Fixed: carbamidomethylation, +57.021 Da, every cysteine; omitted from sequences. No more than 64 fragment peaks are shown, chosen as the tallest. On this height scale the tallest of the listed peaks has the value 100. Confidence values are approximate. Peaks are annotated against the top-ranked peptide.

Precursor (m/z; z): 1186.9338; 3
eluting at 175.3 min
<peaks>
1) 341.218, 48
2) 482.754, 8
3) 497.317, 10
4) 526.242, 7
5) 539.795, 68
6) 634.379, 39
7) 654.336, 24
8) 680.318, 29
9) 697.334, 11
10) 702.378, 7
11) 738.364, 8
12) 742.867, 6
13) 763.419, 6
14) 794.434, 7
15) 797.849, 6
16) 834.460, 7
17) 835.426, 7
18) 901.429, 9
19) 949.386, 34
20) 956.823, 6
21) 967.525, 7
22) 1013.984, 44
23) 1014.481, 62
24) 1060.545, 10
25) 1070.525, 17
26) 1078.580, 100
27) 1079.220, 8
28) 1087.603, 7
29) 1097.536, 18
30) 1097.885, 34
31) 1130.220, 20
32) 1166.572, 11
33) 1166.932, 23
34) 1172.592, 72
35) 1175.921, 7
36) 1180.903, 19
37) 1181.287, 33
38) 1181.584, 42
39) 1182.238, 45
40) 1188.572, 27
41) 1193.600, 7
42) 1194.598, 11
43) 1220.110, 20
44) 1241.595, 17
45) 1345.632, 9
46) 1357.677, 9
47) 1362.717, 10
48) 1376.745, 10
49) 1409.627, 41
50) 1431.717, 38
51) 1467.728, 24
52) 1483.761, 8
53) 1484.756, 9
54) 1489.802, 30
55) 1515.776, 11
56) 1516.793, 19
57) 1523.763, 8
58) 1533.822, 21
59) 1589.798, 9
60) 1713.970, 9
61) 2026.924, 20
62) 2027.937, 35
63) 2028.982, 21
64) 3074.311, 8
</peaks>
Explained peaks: 341.22 = y3+ +PPK | 497.32 = y4+ +R | 634.38 = y5+ +H | 763.42 = y6+ +E | 834.46 = y7+ +A | 1078.58 = y9+ +PF | 539.80 = y9++ | 1193.60 = y10+ +D | 742.87 = y12++ +QY | 901.43 = y15++ +STE | 1013.98 = y17++ +PQ | 1070.53 = y18++ +I | 1241.60 = y21++ +LND | 1431.72 = y25++ | 697.33 = b6+ | 482.75 = b9++ +PVA | 680.32 = b6-NH3+ | 1060.55 = b10-NH3+ | 1515.78 = b14-NH3+ | 526.24 = internal-PGYHA | 738.36 = internal-PFAEHR | 1014.48 = y17++ isotope | 1194.60 = y10+ isotope
Call: [+43.0058]-KPGYHAPVALLNDIPQSTEQYDPFAEHRPPK (high)
Mods: carbamylation on the N-terminus
Elemental formula: C161H240N44O48
Monoisotopic mass: 3557.7692 Da
Error: +2.9 ppm
Bond coverage: 14 of 30
Species: Homo sapiens

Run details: The sample material stems from Homo sapiens. Experimental condition: strain: LoVo. The proteins underwent trypsin digestion. Fragmentation used: HCD.